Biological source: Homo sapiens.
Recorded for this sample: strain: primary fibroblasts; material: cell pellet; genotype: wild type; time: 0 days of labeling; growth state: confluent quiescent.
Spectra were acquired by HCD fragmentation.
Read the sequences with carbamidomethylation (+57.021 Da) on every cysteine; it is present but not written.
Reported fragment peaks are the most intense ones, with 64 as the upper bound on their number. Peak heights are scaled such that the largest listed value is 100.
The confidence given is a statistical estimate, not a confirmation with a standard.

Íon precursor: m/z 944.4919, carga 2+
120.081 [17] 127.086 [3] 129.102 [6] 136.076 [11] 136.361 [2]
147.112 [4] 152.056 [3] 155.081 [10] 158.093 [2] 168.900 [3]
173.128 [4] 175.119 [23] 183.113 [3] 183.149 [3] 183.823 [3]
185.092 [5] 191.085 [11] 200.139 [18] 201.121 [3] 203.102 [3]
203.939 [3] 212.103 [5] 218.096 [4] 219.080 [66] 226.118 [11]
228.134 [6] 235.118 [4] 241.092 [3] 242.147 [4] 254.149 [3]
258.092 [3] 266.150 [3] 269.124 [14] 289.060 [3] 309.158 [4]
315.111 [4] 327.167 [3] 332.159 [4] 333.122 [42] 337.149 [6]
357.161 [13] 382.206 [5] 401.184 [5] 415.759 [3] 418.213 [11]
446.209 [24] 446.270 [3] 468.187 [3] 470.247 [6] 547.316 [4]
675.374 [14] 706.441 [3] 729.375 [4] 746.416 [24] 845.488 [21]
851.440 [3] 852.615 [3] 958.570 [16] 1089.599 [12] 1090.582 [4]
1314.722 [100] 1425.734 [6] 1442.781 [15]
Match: M[Oxidation]ANIQPQMLVAGATSIAR
Posterior probability: 0.99
Formula: C79H138N24O25S2
Calculated mass: 1886.9706 Da
Precursor mass error: -0.7 ppm
Matched intensity: 77%
From protein: Vinculin (VCL, P18206)
Peak labels: 155.081: b2-CH4SO, 158.093: y1-NH3, 173.128: SI-CO internal, 175.119: y1, 183.113: SI-H2O internal, 191.085: a2, 200.139: NI-CO internal, 201.121: SI internal, 219.080: b2, 226.118: QP internal, 228.134: NI internal, 269.124: b3-CH4SO, 315.111: b3-H2O, 333.122: b3, 357.161: PQM internal, 382.206: b4-CH4SO, 418.213: a4, 446.209: b4, 446.270: y4, 470.247: PQML internal, 547.316: y5, 675.374: y7, 746.416: y8, 845.488: y9, 958.570: y10, 1089.599: y11, 1314.722: y13, 1425.734: y14-NH3, 1442.781: y14